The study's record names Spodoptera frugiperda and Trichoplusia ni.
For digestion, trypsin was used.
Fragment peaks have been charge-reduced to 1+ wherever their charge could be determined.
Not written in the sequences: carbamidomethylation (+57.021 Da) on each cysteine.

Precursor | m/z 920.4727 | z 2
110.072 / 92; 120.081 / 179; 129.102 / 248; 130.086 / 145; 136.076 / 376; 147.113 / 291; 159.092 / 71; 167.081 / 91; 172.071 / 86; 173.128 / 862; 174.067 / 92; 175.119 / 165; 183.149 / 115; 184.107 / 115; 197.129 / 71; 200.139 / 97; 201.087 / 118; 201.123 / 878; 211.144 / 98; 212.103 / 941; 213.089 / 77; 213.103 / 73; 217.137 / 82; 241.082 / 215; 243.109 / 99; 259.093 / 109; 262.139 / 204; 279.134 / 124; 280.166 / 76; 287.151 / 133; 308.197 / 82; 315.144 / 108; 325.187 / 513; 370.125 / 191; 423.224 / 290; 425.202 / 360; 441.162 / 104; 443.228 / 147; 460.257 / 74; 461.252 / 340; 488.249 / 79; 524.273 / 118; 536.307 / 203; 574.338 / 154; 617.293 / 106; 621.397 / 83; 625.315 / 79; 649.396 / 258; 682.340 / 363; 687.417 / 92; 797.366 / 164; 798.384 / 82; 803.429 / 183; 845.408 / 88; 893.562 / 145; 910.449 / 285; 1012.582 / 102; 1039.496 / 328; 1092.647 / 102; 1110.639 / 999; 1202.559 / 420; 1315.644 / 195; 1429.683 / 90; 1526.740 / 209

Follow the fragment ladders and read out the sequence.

Precursor neutral mass is 1838.931 Da (m/z 920.4727, charge state 2+).

We read the y series from the C-terminus, starting from water plus a proton (19.018):
y1 147.113: +128.095 = K
y2 262.139: +115.026 = D
y3 425.202: +163.063 = Y
y4 524.273: +99.071 = V
y5 625.315: +101.042 = T
y6 682.340: +57.025 = G
y7 797.366: +115.026 = D
y8 910.449: +113.083 = L/I
y9 1039.496: +129.047 = E
y10 1202.559: +163.063 = Y
y11 1315.644: +113.085 = L/I
y12 1429.683: +114.039 = N
y13 1526.740: +97.057 = P
End of the y ladder to MH+: 313.20 = residues not identified by this step

From these steps alone: (313.20 Da)PNLYELDGTVYDK. Each L may be isoleucine.

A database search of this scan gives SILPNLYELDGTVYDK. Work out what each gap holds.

Gap 313.20 -> SIL (313.200)
Peptide mass: 1838.930 Da (calculated).

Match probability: 99%
Interpreted peaks:
m/z 129.102: y1-H2O
m/z 130.086: y1-NH3
m/z 136.076: immonium Y
m/z 147.113: y1
m/z 173.128: a2
m/z 201.123: b2
m/z 262.139: y2
m/z 325.187: internal LPN
m/z 425.202: y3
m/z 488.249: internal PNLY
m/z 524.273: y4
m/z 617.293: internal PNLYE
m/z 625.315: y5
m/z 682.340: y6
m/z 797.366: y7
m/z 910.449: y8
m/z 1039.496: y9
m/z 1202.559: y10
m/z 1315.644: y11
m/z 1429.683: y12
m/z 1526.740: y13